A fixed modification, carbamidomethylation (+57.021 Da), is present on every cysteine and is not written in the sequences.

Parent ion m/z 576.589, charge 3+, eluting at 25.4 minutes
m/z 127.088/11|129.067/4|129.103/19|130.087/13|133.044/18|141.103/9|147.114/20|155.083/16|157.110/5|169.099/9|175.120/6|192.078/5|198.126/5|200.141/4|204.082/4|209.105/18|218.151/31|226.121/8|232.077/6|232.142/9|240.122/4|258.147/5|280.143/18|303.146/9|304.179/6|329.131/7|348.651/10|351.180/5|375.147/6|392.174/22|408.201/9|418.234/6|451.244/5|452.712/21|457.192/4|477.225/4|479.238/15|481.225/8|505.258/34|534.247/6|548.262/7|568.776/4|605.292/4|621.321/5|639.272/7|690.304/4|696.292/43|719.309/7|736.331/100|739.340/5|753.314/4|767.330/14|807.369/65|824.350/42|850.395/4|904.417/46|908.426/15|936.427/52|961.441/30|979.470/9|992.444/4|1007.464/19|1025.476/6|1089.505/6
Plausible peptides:
* AHAAGACGAGPACALCGR | 99%
Chemical formula: C67H110N26O22S3; Bond coverage: 15 of 17; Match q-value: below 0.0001; Source protein: GDNF-inducible zinc finger protein 1-like (LOC113495557, A0A7E5VP96); Protein positions: 199-216; Observed mass: 1726.745 Da
Peak labels:
- 127.09: internal GP-CO
- 129.07: internal AG
- 133.04: Imm-C(cam)
- 141.10: internal PA-CO
- 155.08: internal GP
- 157.11: y1-H2O+
- 169.10: internal PA
- 175.12: y1+
- 204.08: internal AC-CO
- 209.11: b2+
- 226.12: internal AGP
- 232.08: internal AC
- 232.14: y2+
- 240.12: b6++
- 280.14: b3+
- 329.13: internal PAC
- 348.65: b8++
- 351.18: b4+
- 375.15: y3-NH3+
- 392.17: y3+
- 408.20: b5+
- 451.24: a6+
- 452.71: y8++
- 479.24: b6+
- 481.23: y9++
- 505.26: y4+
- 639.27: b7+
- 696.29: b8+
- 736.33: y6+
- 739.34: a9+
- 767.33: b9+
- 807.37: y7+
- 824.35: b10+
- 904.42: y8+
- 961.44: y9+
- 992.44: b12+
- 1089.51: y11+

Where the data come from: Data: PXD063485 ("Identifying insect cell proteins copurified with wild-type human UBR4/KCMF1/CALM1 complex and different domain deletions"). Taxonomy: Trichoplusia ni. Sample conditions: strain: High Five cells; material: purified recombinant human UBR4/KCMF1/CALM1 complex with copurified insect proteins; extract: HisTrap affinity and size-exclusion purification. Enzymatic digestion was performed using trypsin. Recorded with HCD fragmentation (instrument: Orbitrap Exploris 480).